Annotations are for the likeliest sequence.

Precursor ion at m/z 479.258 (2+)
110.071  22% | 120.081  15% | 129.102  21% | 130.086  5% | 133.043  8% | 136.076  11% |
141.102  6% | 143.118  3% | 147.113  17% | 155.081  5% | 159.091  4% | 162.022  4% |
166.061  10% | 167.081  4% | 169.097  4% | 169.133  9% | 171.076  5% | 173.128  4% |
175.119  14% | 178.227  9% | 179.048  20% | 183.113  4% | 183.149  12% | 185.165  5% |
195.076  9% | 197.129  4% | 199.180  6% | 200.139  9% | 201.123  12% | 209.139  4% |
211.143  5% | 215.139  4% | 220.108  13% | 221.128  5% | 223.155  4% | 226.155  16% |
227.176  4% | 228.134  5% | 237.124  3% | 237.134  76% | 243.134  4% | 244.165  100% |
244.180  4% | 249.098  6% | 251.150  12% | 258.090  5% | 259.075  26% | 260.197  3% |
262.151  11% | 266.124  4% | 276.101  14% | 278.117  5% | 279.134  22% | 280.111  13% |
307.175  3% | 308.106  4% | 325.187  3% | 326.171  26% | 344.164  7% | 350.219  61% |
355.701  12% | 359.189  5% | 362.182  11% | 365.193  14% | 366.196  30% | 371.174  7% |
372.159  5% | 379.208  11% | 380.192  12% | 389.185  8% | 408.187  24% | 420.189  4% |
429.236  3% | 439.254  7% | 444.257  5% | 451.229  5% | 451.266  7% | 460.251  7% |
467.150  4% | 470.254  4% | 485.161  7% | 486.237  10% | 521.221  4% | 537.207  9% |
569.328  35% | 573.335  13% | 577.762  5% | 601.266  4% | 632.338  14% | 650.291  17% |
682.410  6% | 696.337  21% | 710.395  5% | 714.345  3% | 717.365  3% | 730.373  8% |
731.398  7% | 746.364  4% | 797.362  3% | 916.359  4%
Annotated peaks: 147.11 (y1), 244.17 (y2), 359.19 (y3), 569.33 (y5), 682.41 (y6), 276.10 (b2), 389.19 (b3), 486.24 (b4), 714.35 (b6), 129.10 (y1-18), 130.09 (y1-17), 226.16 (y2-18), 258.09 (b2-18), 259.08 (b2-17), 325.19 (b3-64), 371.17 (b3-18), 372.16 (b3-17), 696.34 (b6-18), 470.25 (precursor-18(2+)), 326.17 (PLD internal), 439.25 (IPLD internal)
Suggested sequence: QM[+15.9949]IPLDPK
Chance of being right: 99%
Close rivals: none
Mods: oxidation on M2
Elemental formula: C42H72N10O13S
Monoisotopic mass: 956.5001 Da
Intensity explained: 31%
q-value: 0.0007
Protein match: Thrombospondin-1 (THBS1, P07996)
Species: Homo sapiens
Order not shown by the fragments: Q1-M2

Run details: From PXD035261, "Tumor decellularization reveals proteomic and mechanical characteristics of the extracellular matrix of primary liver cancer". This sample is of Homo sapiens origin. Digestion: trypsin. Note that the data were acquired on Orbitrap Fusion Lumos with HCD fragmentation.